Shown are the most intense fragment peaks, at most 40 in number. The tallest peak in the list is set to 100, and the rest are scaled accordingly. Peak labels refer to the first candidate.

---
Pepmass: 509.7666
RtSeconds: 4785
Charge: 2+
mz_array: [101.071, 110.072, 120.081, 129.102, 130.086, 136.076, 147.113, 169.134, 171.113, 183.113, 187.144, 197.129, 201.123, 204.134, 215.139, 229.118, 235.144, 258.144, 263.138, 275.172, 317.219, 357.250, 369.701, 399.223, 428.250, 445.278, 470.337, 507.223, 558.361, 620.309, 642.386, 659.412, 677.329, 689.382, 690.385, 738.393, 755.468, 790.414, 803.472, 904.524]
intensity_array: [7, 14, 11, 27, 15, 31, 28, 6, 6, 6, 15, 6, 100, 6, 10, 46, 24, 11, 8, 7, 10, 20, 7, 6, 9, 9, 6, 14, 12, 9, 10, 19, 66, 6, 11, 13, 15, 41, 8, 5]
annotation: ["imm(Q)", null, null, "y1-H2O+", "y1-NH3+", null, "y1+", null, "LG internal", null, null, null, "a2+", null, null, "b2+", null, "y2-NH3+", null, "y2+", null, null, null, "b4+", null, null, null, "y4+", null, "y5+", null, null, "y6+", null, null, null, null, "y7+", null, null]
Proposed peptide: DLLGLCEQK
ID confidence: 0.99
Other candidates: none close
Calculated monoisotopic mass: 1017.5165 Da
Matched intensity: 56%
Cleavages seen: 6 of 8
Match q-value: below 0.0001
Protein match: Exportin-1 (Xpo1, Q6P5F9)
Position in protein: 523-531
Organism: Mus musculus
Neutral mass: 1017.519 Da
Order not fixed by the main ion series: D1-L2, C6-E7

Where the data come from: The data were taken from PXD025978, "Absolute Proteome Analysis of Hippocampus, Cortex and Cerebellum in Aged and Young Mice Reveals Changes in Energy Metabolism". The sample material stems from Mus musculus. Proteins were digested with trypsin. Fragment spectra were generated by HCD and measured on Q Exactive HF.